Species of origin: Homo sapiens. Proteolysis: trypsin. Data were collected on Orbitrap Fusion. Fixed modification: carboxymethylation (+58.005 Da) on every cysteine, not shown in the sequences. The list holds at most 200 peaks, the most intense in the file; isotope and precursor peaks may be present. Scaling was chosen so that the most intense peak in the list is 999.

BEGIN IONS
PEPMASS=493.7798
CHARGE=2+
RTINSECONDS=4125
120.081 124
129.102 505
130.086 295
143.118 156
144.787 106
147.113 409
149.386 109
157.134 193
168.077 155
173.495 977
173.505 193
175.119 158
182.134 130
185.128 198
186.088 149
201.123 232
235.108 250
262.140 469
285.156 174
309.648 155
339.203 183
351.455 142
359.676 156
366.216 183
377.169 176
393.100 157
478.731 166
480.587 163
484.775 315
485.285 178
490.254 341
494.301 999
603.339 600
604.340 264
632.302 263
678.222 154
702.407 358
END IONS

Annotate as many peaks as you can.
mz,ion
603.339,y5+
129.102,y1-H2O+
262.140,y2+
147.113,y1+
702.407,y6+
490.254,y4+
484.775,p-H2O++
130.086,y1-NH3+
604.340,y5+ M+1
366.216,b4-H2O+
377.169,y3+
285.156,b3+
168.077,b2-H2O+
186.088,b2+

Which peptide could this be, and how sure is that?
1. QGVVILDDK 99%